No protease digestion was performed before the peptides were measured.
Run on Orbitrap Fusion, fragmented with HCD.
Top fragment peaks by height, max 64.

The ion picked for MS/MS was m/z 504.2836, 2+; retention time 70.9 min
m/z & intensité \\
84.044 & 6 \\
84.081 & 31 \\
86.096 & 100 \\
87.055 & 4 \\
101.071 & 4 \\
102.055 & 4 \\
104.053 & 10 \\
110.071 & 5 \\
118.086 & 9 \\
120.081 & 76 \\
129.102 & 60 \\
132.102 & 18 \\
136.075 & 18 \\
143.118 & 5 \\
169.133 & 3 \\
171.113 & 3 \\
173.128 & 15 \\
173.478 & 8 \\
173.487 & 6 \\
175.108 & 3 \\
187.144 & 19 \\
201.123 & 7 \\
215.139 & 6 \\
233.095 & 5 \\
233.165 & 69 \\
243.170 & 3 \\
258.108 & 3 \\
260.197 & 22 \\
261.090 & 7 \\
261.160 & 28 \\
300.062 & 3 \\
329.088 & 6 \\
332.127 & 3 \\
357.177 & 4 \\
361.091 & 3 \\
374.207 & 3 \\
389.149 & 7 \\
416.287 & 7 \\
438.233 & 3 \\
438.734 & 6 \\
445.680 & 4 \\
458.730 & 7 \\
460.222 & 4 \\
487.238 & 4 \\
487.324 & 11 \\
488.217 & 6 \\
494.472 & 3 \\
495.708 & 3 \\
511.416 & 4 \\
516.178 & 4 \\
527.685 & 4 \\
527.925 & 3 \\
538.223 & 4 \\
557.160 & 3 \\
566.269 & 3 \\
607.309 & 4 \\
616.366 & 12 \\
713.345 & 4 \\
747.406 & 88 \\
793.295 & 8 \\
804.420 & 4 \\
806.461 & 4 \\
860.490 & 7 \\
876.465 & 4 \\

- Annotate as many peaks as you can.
  Imm-E-H2O at 84.04 | Imm-K-NH3 at 84.08 | Imm-L/I at 86.10 | Imm-E at 102.06 | Imm-M at 104.05 | Imm-F at 120.08 | y1 at 132.10 | internal ME-CO at 233.10 | a2 at 233.17 | y2-NH3 at 243.17 | internal EAG at 258.11 | y2 at 260.20 | internal ME at 261.09 | b2 at 261.16 | internal MEA at 332.13 | internal EAGV at 357.18 | y7++ at 374.21 | internal MEAG at 389.15 | y4 at 416.29 | b8++ at 438.73 | y5 at 487.32 | y6 at 616.37 | y7 at 747.41 | y8 at 860.49 | b8 at 876.47

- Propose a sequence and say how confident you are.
  FIMEAGVKL
Certainty: 0.99